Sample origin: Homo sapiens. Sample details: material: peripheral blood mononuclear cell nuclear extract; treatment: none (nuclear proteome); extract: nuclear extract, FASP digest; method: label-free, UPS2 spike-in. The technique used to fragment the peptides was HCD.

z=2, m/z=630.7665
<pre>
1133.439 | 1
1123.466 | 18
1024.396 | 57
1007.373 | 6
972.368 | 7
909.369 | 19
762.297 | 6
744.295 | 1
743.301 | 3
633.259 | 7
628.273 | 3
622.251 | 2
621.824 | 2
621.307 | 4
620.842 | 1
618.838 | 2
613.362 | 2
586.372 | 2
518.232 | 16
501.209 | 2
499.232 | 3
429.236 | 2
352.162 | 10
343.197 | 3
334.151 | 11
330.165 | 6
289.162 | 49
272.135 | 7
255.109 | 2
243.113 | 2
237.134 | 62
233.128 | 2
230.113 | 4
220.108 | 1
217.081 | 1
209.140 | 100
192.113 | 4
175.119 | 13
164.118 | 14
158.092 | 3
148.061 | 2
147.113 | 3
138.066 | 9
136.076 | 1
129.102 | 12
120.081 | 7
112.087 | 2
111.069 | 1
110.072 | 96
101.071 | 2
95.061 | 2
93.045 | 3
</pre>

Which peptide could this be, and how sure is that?
HVN[Deamidated]FEDNDNR, very strong

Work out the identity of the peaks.
110.07 (H immonium), 112.09 (R-NH3 immonium), 120.08 (F immonium), 158.09 (y1-NH3), 175.12 (y1), 209.14 (a2), 237.13 (b2), 272.14 (y2-NH3), 289.16 (y2), 334.15 (b3-H2O), 352.16 (b3), 499.23 (b4), 501.21 (y4-NH3), 518.23 (y4), 622.25 (precursor-NH3²⁺), 628.27 (b5), 633.26 (y5), 743.30 (b6), 744.30 (y6-H2O), 762.30 (y6), 909.37 (y7), 972.37 (b8), 1007.37 (y8-NH3), 1024.40 (y8), 1123.47 (y9)

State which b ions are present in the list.
b2, b3, b4, b5, b6 and b8.

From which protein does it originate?
Carbonic anhydrase 1 (CA1, P00915), residues 68 to 77.

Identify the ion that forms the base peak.
The ion at m/z 209.140 is a2, corresponding to the first 2 residues (HV), charge 1+, minus CO.